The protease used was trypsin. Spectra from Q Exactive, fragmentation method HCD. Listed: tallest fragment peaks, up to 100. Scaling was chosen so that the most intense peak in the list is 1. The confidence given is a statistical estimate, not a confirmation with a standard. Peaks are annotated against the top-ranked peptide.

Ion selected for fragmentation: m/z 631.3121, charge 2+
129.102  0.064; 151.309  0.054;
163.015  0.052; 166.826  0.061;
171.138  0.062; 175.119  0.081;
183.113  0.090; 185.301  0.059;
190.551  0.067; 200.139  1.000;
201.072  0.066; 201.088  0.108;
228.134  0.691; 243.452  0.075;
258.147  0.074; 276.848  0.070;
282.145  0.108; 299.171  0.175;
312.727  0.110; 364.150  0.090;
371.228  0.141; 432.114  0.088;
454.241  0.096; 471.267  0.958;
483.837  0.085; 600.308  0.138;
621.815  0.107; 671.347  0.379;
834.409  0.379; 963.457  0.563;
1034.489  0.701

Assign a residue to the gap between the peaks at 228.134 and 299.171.
The difference is 71.037, which corresponds to alanine (A), residue mass 71.037.

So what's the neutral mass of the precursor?
M = (m/z − 1.00728) × 2 = 1260.610 Da.

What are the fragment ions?
175.119 → y1 +R
471.267 → y4 +PAQ
600.308 → y5 +E
671.347 → y6 +A
834.409 → y7 +Y
963.457 → y8 +E
1034.489 → y9 +A
228.134 → b2 +NL
299.171 → b3 +A
454.241 → y4-NH3
282.145 → b3-NH3
200.139 → a2
201.088 → int AE
364.150 → int AEY

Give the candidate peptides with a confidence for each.
NLAEYAEPAQR (prob. 0.99)

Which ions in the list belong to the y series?
y1, y4, y5, y6, y7, y8 and y9.

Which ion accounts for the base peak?
The peak at m/z 200.139 belongs to a2, i.e. the first 2 residues (NL), charge 1+, minus CO.

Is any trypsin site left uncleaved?
No site was missed.